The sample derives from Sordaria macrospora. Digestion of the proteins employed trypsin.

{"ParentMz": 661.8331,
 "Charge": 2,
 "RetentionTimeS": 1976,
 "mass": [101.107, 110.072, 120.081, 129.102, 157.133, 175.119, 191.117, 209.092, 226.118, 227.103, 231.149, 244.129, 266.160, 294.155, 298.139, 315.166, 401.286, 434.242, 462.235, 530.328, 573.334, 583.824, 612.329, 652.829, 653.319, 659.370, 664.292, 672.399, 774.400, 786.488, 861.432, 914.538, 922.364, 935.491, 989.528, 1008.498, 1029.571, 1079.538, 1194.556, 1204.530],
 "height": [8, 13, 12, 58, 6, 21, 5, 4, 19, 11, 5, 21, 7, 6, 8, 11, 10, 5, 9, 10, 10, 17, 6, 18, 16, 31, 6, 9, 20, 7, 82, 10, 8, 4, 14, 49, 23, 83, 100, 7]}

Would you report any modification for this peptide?
The answer is no.

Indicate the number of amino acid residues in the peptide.
11 amino acid residues.

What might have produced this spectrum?
* KDAFSDEEIIR (99%)

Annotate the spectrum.
101.107: a1
120.081: immonium F
175.119: y1
226.118: b2-H2O
227.103: b2-NH3
244.129: b2
298.139: b3-NH3
315.166: b3
401.286: y3
434.242: a4
462.235: b4
530.328: y4
652.829: precursor-H2O²⁺
653.319: precursor-NH3²⁺
659.370: y5
664.292: b6
774.400: y6
861.432: y7
1008.498: y8
1079.538: y9
1194.556: y10

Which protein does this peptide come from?
HMA domain-containing protein (SMACR_08246, A0A8S8ZQ87), residues 55 to 65.

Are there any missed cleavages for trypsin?
1, on the C-terminal side of K1.

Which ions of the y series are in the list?
y1, y3, y4, y5, y6, y7, y8, y9 and y10.